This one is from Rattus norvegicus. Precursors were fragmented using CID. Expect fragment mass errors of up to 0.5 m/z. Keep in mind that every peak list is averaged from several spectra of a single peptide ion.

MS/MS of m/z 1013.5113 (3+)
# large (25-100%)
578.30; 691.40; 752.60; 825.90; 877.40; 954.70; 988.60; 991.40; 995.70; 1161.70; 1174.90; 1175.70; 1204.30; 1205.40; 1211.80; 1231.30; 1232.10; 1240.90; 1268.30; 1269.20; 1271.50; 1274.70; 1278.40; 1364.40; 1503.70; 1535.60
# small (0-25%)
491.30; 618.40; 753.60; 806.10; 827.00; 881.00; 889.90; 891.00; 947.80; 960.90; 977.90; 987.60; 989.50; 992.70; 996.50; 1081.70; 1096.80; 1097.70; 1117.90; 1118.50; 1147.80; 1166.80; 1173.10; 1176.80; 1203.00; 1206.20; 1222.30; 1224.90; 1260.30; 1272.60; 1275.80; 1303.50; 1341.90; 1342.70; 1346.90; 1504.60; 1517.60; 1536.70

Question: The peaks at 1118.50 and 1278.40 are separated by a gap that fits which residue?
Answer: For a gap of 159.90, the match is cysteine (C) with carbamidomethylation, with residue mass 160.03.

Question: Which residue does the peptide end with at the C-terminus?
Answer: Residue: arginine (R).

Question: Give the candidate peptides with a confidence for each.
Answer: EFQQVLTWVEKFPGAC[+57.0215]LQWLSGSTAR (very high)

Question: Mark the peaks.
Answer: 491.30 = y5, 578.30 = y6, 691.40 = y7, 752.60 = y14++, 825.90 = y15++, 877.40 = y8, 881.00 = b15++ or y16-H2O++, 889.90 = y16++, 954.70 = y17++, 960.90 = b16++, 1081.70 = b18++, 1118.50 = y10, 1147.80 = y20++, 1174.90 = b19++, 1204.30 = y21++, 1222.30 = b20-H2O++, 1231.30 = b20++, 1274.70 = b21++, 1278.40 = y11, 1303.50 = b22++, 1346.90 = b23++, 1503.70 = y14, 1504.60 = y14 isotope, 1535.60 = b12, 1536.70 = b12 isotope

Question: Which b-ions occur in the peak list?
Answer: b12, b16, b18, b19, b20, b21, b22 and b23.

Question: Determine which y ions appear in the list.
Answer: y5, y6, y7, y8, y10, y11, y14, y15, y16, y17, y20 and y21.